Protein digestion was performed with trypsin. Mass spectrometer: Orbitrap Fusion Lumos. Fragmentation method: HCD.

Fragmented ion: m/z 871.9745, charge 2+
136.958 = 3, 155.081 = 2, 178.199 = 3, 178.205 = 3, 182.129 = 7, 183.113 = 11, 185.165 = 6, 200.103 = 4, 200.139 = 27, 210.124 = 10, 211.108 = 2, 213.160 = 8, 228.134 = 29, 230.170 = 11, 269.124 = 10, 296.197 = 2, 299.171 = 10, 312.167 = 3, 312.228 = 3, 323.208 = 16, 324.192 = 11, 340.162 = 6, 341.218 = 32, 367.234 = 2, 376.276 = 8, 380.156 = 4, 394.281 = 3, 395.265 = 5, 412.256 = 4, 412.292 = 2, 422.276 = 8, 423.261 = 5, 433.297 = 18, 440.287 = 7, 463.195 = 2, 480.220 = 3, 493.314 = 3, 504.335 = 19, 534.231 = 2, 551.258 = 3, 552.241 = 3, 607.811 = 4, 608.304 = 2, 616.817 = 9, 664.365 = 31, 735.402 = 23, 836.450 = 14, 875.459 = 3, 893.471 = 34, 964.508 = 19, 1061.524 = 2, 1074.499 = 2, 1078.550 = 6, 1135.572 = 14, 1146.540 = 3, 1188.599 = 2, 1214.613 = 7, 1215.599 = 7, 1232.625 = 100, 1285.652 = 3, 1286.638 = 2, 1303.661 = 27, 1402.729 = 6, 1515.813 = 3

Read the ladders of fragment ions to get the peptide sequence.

The precursor, m/z 871.9745 with charge state 2+, has neutral mass 1741.934 Da.

y series read C-terminus first; origin at water plus a proton (19.018):
y1 376.276: +357.258 = K(+229.16)
y2 433.297: +57.021 = G
y3 504.335: +71.038 = A
y4 664.365: +160.030 = C(+57.02)
y5 735.402: +71.037 = A
y6 836.450: +101.048 = T
y7 893.471: +57.021 = G
y8 964.508: +71.037 = A
y9 1078.550: +114.042 = N
y10 1135.572: +57.022 = G
y11 1232.625: +97.053 = P
y12 1303.661: +71.036 = A
y13 1402.729: +99.068 = V
y14 1515.813: +113.084 = L/I
Subtracting the last y ion from MH+: 227.13 = a gap consistent with A + R, or L/I + N, or Q + V

For the b series, read from the N-terminus and start from a proton (1.007):
b2 228.134: +227.127 = a gap consistent with A + R, or L/I + N, or Q + V
b3 341.218: +113.084 = L/I
b4 440.287: +99.069 = V

What the steps support is [gap 227.127]LVAPGNAGTAC(cam)AGK(tmt); they leave the rest open. Read L as L or I.

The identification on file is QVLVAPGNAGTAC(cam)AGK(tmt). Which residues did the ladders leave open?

227.127 = QV (calculated 227.127)
The whole peptide comes to 1741.935 Da, against 1741.934 measured.

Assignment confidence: 99%
Ions assigned: 376.276 y1, 433.297 y2, 504.335 y3, 664.365 y4, 735.402 y5, 836.450 y6, 893.471 y7, 964.508 y8, 1078.550 y9, 1135.572 y10, 1232.625 y11, 616.817 y11^2, 1303.661 y12, 1402.729 y13, 1515.813 y14, 228.134 b2, 341.218 b3, 440.287 b4, 875.459 y7-H2O, 1061.524 y9-NH3, 1214.613 y11-H2O, 1215.599 y11-NH3, 607.811 y11-H2O^2, 608.304 y11-NH3^2, 1285.652 y12-H2O, 1286.638 y12-NH3, 210.124 b2-H2O, 211.108 b2-NH3, 323.208 b3-H2O, 324.192 b3-NH3, 422.276 b4-H2O, 423.261 b4-NH3, 493.314 b5-H2O, 200.139 a2, 412.292 a4, 155.081 internal PG, 185.165 internal VL-CO, 213.160 internal VL, 269.124 internal PGN, 312.228 internal VLV, 340.162 internal APGN, 230.170 cleaved tag